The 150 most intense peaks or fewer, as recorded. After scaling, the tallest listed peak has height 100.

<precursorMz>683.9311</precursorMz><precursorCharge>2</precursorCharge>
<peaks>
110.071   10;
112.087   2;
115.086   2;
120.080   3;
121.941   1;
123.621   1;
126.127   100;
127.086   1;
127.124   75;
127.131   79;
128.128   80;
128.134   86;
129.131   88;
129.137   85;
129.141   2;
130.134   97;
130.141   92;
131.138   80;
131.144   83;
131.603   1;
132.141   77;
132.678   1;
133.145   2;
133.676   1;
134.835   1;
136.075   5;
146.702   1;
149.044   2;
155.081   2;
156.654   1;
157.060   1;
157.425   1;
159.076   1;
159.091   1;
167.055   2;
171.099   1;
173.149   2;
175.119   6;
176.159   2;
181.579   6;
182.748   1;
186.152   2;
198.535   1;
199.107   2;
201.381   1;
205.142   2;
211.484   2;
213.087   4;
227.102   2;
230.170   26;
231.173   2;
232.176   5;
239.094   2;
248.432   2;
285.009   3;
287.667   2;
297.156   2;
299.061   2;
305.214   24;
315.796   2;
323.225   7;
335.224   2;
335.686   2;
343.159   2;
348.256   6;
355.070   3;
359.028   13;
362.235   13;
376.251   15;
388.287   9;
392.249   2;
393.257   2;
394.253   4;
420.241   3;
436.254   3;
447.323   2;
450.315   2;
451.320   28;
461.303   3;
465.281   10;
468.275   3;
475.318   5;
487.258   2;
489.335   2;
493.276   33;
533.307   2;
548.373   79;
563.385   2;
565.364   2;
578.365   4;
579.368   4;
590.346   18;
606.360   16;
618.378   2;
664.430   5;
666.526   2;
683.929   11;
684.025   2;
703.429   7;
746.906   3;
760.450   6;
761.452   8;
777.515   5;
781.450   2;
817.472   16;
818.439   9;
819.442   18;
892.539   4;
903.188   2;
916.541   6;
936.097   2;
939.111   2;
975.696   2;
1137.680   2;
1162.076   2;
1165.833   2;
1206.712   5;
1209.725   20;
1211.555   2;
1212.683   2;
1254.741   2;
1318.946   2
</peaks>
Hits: {"[TMTpro]-AVDLNVK[TMTpro]": "99%"}
Modifications: a TMTpro tag on the N-terminus and a TMTpro tag on K7 | Elemental formula: C49[13C]14H109N11[15N]4O17 | Mass error: -0.0 ppm | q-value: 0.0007 | Observed mass: 1365.848 Da | Order taken from the database: none
Matched peaks: 126.127 -> reporter, 127.124 -> reporter, 127.131 -> reporter, 128.128 -> reporter, 128.134 -> reporter, 129.131 -> reporter, 129.137 -> reporter, 129.141 -> reporter, 130.134 -> reporter, 130.141 -> reporter, 131.138 -> reporter, 131.144 -> reporter, 132.141 -> reporter, 133.145 -> reporter, 305.214 -> whole tag, 343.159 -> int(DLN), 348.256 -> a1, 376.251 -> b1, 447.323 -> a2, 451.320 -> y1, 475.318 -> b2, 590.346 -> b3, 664.430 -> y3, 683.929 -> prec++, 703.429 -> b4, 777.515 -> y4, 817.472 -> b5, 892.539 -> y5, 916.541 -> b6

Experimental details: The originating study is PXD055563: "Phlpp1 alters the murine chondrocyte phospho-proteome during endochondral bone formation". Species sampled: Mus musculus. Digestion was done with trypsin. Acquired on Orbitrap Fusion Lumos.